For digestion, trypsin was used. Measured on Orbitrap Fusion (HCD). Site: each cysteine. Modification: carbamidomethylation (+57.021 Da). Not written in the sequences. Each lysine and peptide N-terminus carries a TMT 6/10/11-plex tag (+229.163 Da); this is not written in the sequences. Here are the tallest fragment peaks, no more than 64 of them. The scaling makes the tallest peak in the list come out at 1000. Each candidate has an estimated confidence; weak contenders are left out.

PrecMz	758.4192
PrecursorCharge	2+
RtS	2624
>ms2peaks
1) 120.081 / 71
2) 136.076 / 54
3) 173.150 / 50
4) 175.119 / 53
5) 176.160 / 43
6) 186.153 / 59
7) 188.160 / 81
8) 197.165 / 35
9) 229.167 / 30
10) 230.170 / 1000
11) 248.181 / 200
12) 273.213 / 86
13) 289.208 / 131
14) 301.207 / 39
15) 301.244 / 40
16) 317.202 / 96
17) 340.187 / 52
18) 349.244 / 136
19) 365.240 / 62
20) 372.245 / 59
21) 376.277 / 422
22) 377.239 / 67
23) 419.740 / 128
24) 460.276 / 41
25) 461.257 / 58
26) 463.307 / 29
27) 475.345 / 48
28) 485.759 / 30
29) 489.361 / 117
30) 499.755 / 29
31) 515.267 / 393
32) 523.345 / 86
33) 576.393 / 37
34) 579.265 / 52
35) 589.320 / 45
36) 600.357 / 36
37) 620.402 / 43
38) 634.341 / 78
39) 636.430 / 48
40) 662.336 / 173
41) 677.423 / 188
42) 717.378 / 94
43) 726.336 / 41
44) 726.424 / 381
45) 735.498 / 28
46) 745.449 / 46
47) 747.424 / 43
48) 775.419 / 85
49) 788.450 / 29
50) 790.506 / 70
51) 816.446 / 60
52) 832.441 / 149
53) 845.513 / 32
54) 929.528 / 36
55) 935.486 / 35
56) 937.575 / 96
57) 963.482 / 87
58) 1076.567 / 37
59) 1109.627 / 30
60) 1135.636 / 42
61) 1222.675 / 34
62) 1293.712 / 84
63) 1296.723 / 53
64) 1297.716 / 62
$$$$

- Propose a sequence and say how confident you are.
  1. SM[+15.9949]DFIGMIK 0.99

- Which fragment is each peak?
  120.081 [immonium F]; 230.170 [intact tag]; 289.208 [a1]; 317.202 [b1]; 376.277 [y1]; 489.361 [y2]; 515.267 [b3-CH4SO]; 579.265 [b3]; 620.402 [y3]; 662.336 [b4-CH4SO]; 677.423 [y4]; 726.336 [b4]; 726.424 [precursor-CH4SO²⁺]; 775.419 [b5-CH4SO]; 790.506 [y5]; 832.441 [b6-CH4SO]; 937.575 [y6]; 963.482 [b7-CH4SO]; 1076.567 [b8-CH4SO]; 1135.636 [y8-CH4SO]

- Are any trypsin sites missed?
  The peptide contains none.